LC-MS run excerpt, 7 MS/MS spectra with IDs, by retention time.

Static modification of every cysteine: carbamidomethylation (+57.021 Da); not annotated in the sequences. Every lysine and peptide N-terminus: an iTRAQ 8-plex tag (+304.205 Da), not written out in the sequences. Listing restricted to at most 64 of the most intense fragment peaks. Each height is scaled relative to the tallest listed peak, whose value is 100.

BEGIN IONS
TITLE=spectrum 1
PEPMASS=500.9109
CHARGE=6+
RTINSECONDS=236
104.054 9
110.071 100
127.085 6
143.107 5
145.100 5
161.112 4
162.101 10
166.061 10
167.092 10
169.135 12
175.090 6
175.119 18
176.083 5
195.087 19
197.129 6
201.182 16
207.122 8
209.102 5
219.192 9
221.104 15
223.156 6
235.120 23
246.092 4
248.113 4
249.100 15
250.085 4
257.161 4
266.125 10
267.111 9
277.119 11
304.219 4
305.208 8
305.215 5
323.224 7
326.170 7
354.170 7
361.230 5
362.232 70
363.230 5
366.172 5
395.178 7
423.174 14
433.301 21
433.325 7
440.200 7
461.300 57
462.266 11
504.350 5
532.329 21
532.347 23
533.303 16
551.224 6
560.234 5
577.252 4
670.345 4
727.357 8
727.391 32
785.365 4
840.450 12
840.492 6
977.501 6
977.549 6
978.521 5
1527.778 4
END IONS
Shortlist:
1) GVAMNPVEHPHGGGNHQHIGHASTVR: 90%
Peaks accounted for:
mz,ion
110.071,immonium H
362.232,b(1)
461.300,b(2)
727.391,y(7)
532.347,b(3)
235.120,internal HP
433.301,a(2)
195.087,internal HG
175.119,y(1)
533.303,y(5)
249.100,internal EH-H2O
169.135,internal PV-CO
462.266,y(4)
266.125,internal HQ
167.092,internal HG-CO
267.111,internal EH
104.054,immonium M
207.122,internal HP-CO
727.357,y(14)-NH3²⁺
326.170,internal PVE
197.129,internal PV
209.102,internal HA
504.350,a(3)
305.215,whole tag
1527.778,y(15)
670.345,y(12)-NH3²⁺
246.092,internal MN
257.161,y(2)-NH3

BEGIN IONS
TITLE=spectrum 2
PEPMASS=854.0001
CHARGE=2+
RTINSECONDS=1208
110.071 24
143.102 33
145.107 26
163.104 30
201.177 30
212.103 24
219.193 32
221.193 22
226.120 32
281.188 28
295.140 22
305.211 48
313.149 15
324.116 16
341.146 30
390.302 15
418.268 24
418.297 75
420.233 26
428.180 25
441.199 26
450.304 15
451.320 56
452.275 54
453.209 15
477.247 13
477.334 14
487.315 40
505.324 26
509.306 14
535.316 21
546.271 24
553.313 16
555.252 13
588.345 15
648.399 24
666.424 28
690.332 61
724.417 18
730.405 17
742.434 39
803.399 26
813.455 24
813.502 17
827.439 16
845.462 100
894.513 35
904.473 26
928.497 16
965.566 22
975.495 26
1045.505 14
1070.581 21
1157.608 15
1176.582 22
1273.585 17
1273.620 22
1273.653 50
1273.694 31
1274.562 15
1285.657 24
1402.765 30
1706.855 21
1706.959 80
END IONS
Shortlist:
1) FTILDAPGHK: 99%
Peaks accounted for:
mz,ion
451.320,y(1)
452.275,b(1)
894.513,b(5)
666.424,b(3)
110.071,immonium H
648.399,b(3)-H2O
965.566,b(6)
535.316,b(2)-H2O
813.502,y(5)
928.497,y(6)
Further peaks fit a co-eluting peptide: LSPQDPQSQPNSATLGSAWNR (3+), giving y(6) 690.332, y(8) 904.473, b(7) 1070.581, y(11) 1176.582

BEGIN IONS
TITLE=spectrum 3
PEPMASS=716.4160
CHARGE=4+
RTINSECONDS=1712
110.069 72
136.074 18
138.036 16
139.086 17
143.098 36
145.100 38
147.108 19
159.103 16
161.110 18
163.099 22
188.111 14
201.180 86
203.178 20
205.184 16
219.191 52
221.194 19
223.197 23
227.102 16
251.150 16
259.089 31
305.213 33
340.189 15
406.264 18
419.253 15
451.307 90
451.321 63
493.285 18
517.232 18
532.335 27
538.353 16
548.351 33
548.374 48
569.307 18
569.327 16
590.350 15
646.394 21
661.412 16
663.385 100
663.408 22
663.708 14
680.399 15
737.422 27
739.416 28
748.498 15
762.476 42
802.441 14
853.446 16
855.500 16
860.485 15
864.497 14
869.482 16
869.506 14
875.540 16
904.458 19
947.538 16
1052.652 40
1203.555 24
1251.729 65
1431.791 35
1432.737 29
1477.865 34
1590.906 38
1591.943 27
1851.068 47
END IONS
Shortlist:
1) SKLDAQPELFIHIVPDK: 98%
Peaks accounted for:
mz,ion
663.385,b(12)³⁺
110.069,immonium H
1251.729,b(6)
451.321,y(1)
1851.068,b(11)
762.476,y(4)
1052.652,b(4)
1590.906,b(9)
1477.865,b(8)
305.213,whole tag
739.416,b(8)²⁺
663.408,y(3)
875.540,y(5)
340.189,internal PEL
860.485,b(10)-H2O²⁺
680.399,y(15)³⁺
869.506,b(10)²⁺

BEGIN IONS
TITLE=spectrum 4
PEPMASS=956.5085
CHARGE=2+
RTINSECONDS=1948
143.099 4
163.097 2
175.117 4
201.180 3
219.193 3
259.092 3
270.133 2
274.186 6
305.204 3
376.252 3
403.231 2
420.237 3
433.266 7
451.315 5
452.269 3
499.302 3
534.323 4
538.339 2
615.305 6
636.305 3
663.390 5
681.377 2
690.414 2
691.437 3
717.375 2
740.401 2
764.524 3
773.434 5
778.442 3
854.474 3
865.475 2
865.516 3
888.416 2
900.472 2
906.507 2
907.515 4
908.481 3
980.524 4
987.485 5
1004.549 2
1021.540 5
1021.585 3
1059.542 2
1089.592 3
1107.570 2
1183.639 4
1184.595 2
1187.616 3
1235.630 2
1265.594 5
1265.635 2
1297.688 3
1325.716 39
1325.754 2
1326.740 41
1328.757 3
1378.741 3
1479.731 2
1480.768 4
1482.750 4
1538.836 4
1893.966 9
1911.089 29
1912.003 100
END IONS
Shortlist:
1) QTLMFSATIPDEVR: 90%
Peaks accounted for:
mz,ion
1912.003,precursor
433.266,b(1)
274.186,y(2)
615.305,y(5)
987.485,y(9)
175.117,y(1)
534.323,b(2)
907.515,b(5)-H2O
778.442,b(4)
1297.688,b(9)
908.481,b(5)-NH3
403.231,y(3)
1265.635,y(11)
1479.731,y(13)
900.472,y(8)

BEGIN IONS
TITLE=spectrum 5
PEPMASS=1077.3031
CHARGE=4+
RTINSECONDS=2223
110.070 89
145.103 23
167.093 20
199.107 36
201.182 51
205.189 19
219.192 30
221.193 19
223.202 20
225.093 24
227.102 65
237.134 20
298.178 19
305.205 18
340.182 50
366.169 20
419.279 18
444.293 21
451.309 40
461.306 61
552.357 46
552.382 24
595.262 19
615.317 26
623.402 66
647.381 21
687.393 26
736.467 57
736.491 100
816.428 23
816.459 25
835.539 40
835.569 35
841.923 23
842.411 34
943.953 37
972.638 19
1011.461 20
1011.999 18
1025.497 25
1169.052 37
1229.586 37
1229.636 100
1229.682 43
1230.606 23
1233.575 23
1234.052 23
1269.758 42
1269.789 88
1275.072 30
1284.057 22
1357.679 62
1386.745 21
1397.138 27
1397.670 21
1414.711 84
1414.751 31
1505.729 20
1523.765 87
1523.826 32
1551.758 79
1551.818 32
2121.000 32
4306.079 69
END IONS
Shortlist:
1) RPEEIGAGDQGHMFGYATDETPELMPLSHVLATK: 99%
Peaks accounted for:
mz,ion
1229.636,b(9)
736.491,y(4)
110.070,immonium H
1269.789,y(9)
1414.711,b(11)
1551.758,b(12)
623.402,y(3)
227.102,internal PE
1357.679,b(10)
461.306,b(1)
552.357,y(2)
1169.052,b(19)²⁺
943.953,b(15)²⁺
199.107,internal TP
835.569,y(5)
2121.000,b(17)
1275.072,b(21)-H2O²⁺
1397.138,b(23)²⁺
615.317,b(9)²⁺
816.459,b(4)
1025.497,b(16)²⁺
841.923,b(13)²⁺
1233.575,b(20)²⁺
647.381,internal PLSHVL
1397.670,b(11)-NH3
237.134,internal HV
298.178,internal PLS

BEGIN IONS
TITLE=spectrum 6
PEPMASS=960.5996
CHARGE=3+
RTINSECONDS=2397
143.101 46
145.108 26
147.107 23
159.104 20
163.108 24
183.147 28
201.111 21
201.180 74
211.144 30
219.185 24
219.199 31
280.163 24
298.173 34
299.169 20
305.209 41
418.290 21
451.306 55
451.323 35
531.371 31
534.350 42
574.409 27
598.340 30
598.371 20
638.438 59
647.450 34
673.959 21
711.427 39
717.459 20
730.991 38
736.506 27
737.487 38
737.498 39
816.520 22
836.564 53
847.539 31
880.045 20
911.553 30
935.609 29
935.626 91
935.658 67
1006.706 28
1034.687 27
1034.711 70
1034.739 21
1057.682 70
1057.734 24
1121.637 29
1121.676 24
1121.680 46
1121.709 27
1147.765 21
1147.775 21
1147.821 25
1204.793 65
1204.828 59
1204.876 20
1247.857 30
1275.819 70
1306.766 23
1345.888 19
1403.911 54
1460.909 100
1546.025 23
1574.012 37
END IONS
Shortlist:
1) KVVVLGAAGGIGQPLSLLM[Oxidation]K: 99%
Peaks accounted for:
mz,ion
1034.711,b(4)
935.658,b(3)
1204.828,b(6)
638.438,b(7)²⁺
1403.911,b(9)
1121.680,y(7)
534.350,y(2)-CH4SO
305.209,whole tag
737.498,b(1)
711.427,y(3)
1574.012,b(11)
451.323,y(1)
298.173,internal PLS
911.553,y(5)
574.409,b(5)²⁺
1147.821,b(5)
280.163,internal PLS-H2O
1306.766,y(9)
1546.025,a(11)
673.959,b(8)²⁺
299.169,internal IGQ
880.045,b(13)²⁺

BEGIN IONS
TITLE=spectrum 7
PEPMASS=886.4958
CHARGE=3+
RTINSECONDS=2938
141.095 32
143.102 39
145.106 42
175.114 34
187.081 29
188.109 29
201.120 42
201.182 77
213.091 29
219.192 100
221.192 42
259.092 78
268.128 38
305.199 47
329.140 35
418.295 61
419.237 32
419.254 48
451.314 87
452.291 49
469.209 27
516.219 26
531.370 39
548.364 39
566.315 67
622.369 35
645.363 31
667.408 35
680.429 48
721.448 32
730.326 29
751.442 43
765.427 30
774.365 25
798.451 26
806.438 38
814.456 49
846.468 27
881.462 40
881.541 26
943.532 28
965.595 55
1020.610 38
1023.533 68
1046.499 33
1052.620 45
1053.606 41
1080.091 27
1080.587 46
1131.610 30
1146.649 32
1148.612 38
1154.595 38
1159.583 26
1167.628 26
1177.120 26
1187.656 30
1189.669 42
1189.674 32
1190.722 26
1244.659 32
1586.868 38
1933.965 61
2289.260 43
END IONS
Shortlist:
1) FGIVEGLM[Oxidation]TTVHSITATQK: 90%
Peaks accounted for:
mz,ion
451.314,y(1)
965.595,y(6)
680.429,y(3)
1052.620,y(7)
1020.610,b(7)
721.448,b(4)
1189.674,y(8)
1167.628,b(8)

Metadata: In terms of species, the sample is from Arachis hypogaea. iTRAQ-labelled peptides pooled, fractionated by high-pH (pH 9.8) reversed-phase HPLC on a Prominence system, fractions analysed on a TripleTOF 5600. Recorded for this sample: run type: fraction series; material: shell; extract: high-pH reversed-phase peptide fraction; itraq channels: mixed treatment conditions. Digestion protease: trypsin. For these measurements the instrument was TripleTOF 5600.